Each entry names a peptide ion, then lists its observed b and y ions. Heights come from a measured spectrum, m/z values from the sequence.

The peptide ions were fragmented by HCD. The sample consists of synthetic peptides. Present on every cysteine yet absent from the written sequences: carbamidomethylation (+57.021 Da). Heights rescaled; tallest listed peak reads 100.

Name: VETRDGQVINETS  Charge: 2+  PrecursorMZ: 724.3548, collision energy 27
BEGIN PEAKS
106.050[6] = y1
207.098[33] = y2
229.118[11] = b2
336.140[8] = y3
393.691[6] = b7++
443.225[11] = b8++
450.183[11] = y4
486.267[6] = b4
499.767[7] = b9++
556.788[16] = b10++
563.267[8] = y5
601.294[6] = b5
621.310[36] = b11++
658.315[4] = b6
671.833[8] = b12++
786.374[35] = b7
885.442[73] = b8
998.527[100] = b9
1112.569[26] = b10
1219.591[7] = y11
1241.612[29] = b11
END PEAKS

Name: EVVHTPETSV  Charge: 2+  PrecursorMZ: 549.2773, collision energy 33
BEGIN PEAKS
118.086[54] = y1
205.118[100] = y2
229.118[11] = b2
306.166[9] = y3
328.187[1] = b3
396.698[2] = b7++
465.246[28] = b4
532.261[8] = y5
566.293[89] = b5
633.309[3] = y6
663.346[3] = b6
770.368[2] = y7
792.389[28] = b7
869.436[5] = y8
893.436[13] = b8
980.468[7] = b9
END PEAKS

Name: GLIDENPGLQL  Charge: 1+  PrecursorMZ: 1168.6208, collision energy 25
BEGIN PEAKS
260.160[2] = y2
527.319[100] = y5
528.266[1] = b5
641.362[10] = y6
642.309[4] = b6
739.362[2] = b7
796.384[5] = b8
909.468[16] = b9
1037.526[11] = b10
END PEAKS

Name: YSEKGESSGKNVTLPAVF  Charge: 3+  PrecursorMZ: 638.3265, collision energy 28
BEGIN PEAKS
166.086[100] = y1
251.103[4] = b2
265.155[22] = y2
380.145[3] = b3
433.245[17] = y4
508.240[3] = b4
565.262[1] = b5
584.267[2] = b11++
633.802[5] = b12++
684.326[12] = b13++
694.304[8] = b6
740.868[87] = b14++
781.336[4] = b7
789.394[4] = b15++
824.912[80] = b16++
868.368[3] = b8
874.447[19] = b17++
875.455[6] = y17++
925.390[2] = b9
1053.485[1] = b10
1266.596[2] = b12
1480.728[2] = b14
END PEAKS

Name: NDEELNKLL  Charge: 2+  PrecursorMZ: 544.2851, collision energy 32
BEGIN PEAKS
132.102[47] = y1
230.077[100] = b2
245.186[27] = y2
359.120[53] = b3
373.281[25] = y3
422.196[5] = b7++
487.324[22] = y4
488.162[46] = b4
600.408[31] = y5
601.246[26] = b5
729.451[23] = y6
843.384[17] = b7
858.493[30] = y7
956.468[26] = b8
973.520[16] = y8
END PEAKS